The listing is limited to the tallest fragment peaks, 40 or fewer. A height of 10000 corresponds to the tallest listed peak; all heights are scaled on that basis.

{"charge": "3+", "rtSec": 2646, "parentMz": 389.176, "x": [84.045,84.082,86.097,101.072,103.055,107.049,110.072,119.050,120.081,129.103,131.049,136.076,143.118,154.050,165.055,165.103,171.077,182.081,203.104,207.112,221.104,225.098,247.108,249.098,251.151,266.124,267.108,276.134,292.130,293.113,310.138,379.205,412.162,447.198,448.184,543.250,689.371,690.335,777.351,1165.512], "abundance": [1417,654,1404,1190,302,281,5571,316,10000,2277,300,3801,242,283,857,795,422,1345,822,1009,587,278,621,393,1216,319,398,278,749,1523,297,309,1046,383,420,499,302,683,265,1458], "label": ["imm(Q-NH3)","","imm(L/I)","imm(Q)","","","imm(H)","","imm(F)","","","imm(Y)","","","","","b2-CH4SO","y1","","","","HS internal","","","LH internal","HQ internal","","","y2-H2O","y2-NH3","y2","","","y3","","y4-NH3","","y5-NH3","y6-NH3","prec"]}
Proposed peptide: SM[Oxidation]HSFLHQY [probable]
PTMs: oxidation on M2; Elemental formula: C52H72N14O15S; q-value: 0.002; Source protein: Cyclin-dependent kinase 17 (CDK17, Q00537); Taxon: Homo sapiens; Neutral mass: 1164.506 Da

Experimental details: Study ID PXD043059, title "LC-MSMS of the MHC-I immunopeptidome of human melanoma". Species of origin: Homo sapiens. Peptides analyzed as is, no protease digest. Acquired on orbitrap.